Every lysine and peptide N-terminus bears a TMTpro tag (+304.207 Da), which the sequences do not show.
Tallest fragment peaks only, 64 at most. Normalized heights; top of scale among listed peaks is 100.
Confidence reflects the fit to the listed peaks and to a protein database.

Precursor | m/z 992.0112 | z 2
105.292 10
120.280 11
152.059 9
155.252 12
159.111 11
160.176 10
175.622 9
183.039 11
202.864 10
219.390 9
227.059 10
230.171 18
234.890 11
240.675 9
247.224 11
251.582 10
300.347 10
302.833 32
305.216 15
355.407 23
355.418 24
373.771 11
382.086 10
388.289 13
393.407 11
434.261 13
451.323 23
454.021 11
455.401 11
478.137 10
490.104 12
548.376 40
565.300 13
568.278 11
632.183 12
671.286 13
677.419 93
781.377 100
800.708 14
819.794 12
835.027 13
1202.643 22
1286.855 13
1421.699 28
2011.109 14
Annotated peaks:
y1 +K	451.323
y3 +PE	677.419
y8	1202.643
b2 +ME	565.300
b4 +TD	781.377
whole tag	305.216
Sequence: METDPDGQQPEK
Certainty: 90%
Other contenders: none found
Calculated mass: 1981.9912 Da
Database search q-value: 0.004
Residues the ladder does not order: M1-E2, T3-D4, P5-Q9, P10-E11

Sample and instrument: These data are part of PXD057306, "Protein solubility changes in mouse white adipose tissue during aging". Taxon: Mus musculus. The sample: run type: fraction series; material: white adipose tissue; fraction: basic pH reverse phase fraction 12. Enzymatic digestion was performed using trypsin. The instrument was Q Exactive HF, and the fragmentation method was HCD.